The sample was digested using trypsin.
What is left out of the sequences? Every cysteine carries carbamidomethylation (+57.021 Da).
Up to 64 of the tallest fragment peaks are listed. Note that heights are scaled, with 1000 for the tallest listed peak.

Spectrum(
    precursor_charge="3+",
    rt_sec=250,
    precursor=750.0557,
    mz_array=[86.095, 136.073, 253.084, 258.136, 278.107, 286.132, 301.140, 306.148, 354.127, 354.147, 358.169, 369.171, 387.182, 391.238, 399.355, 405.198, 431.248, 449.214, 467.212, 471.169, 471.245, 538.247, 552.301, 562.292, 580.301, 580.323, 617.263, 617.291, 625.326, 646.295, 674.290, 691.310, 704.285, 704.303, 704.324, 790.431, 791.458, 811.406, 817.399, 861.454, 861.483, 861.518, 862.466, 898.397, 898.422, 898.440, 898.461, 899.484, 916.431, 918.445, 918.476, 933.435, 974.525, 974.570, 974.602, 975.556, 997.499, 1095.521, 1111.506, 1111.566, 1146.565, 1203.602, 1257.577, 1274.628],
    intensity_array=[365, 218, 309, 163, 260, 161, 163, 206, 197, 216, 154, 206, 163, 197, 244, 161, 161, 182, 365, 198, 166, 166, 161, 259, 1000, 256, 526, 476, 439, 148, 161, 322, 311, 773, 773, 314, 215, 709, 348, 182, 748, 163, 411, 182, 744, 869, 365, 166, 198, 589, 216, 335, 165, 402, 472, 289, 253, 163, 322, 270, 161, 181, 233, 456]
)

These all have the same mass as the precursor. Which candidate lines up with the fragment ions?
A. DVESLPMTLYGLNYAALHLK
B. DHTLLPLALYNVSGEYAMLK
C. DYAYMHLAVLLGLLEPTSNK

The answer is B. Ion matches (b and y): 0 for A, 15 for B and 0 for C.

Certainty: firm, 99%
Matched peaks: y(3) (391.238), y(5) (625.326), y(7) (811.406), y(8) (898.440), y(9) (997.499), y(10) (1111.566), y(11) (1274.628), b(2) (253.084), b(3) (354.147), b(4) (467.212), b(5) (580.301), b(7) (790.431), b(8) (861.483), b(8) 2+ (431.248), b(9) (974.570), y(6)-NH3 2+ (369.171), y(11)-NH3 (1257.577), b(4)-H2O (449.214), b(5)-H2O (562.292), internal-NVSG (358.169), imm. L/I (86.095)
Probably co-isolated: FWGSNVIEIGDLTISPDEEK (3+, m/z 750.37): y(3) (405.198), y(6) (704.303), y(7) (817.399), y(8) (918.445), b(8) (933.435), y(10) (1146.565)